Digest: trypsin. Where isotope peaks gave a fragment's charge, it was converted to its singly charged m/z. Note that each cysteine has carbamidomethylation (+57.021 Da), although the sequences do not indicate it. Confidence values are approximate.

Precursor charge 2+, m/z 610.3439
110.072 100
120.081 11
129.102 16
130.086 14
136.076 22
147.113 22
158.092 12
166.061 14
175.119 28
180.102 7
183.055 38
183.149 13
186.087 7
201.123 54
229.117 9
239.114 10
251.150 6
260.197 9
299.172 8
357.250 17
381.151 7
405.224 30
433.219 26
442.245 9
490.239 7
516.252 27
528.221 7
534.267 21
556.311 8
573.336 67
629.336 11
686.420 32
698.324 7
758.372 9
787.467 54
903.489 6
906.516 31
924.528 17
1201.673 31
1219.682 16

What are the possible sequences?
[-17.0265]-QALHTLPTSLR (confident)

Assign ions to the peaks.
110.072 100 immonium H
120.081 11 unknown
129.102 16 unknown
130.086 14 unknown
136.076 22 unknown
147.113 22 unknown
158.092 12 y1-NH3
166.061 14 unknown
175.119 28 y1
180.102 7 unknown
183.055 38 unknown
183.149 13 unknown
186.087 7 unknown
201.123 54 internal SL
229.117 9 unknown
239.114 10 internal HT
251.150 6 internal LH
260.197 9 unknown
299.172 8 unknown
357.250 17 unknown
381.151 7 unknown
405.224 30 a4
433.219 26 b4
442.245 9 unknown
490.239 7 unknown
516.252 27 b5-H2O
528.221 7 unknown
534.267 21 b5
556.311 8 y5-NH3
573.336 67 y5
629.336 11 b6-H2O
686.420 32 y6
698.324 7 unknown
758.372 9 unknown
787.467 54 y7
903.489 6 unknown
906.516 31 y8-H2O
924.528 17 y8
1201.673 31 unknown
1219.682 16 p

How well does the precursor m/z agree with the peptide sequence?
The theoretical value, m/z 610.3433, yields a relative error of +1.0 ppm.

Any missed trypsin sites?
There are none.

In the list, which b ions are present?
b4 and b5.

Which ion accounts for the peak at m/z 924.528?
m/z: 924.528 | Ion: y8 | Description: the last 8 residues (HTLPTSLR), charge 1+